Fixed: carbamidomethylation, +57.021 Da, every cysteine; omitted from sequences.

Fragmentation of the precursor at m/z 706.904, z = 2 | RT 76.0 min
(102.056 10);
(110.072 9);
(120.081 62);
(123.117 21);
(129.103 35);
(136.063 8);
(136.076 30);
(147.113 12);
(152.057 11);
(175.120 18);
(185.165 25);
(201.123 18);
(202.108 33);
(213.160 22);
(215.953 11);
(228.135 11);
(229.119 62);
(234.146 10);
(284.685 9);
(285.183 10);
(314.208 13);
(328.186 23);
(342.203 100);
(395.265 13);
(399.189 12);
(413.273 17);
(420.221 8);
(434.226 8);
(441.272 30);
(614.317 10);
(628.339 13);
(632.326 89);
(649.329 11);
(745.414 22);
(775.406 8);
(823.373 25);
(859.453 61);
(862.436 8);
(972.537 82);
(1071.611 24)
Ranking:
1. IDLVINLPTAESK 99%
Elemental formula: C63H109N15O21
Organism: Ectocarpus siliculosus
Residues the ladder does not order: I1-D2, P8-T9, A10-E11
What each peak is: 147.11 y1 +K; 234.15 y2 +S; 434.23 y4 +AE; 632.33 y6 +PT; 745.41 y7 +L; 859.45 y8 +N; 972.54 y9 +I; 1071.61 y10 +V; 229.12 b2 +ID; 342.20 b3 +L; 441.27 b4 +V; 129.10 y1-18; 614.32 y6-18; 201.12 a2; 314.21 a3; 413.27 a4; 185.17 int. LV-28; 213.16 int. LV; 228.14 int. IN; 328.19 int. DLV; 399.19 int. PTAE; 102.06 E immonium

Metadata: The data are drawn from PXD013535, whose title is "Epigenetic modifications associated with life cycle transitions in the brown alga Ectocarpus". The sample comes from Ectocarpus siliculosus. Sample details: strain: Ec32; material: histones from isolated nuclei; extract: acid-extracted histones, SDS-PAGE gel band, protease digest. Protease: trypsin. Run on Q Exactive HF-X, fragmented with HCD.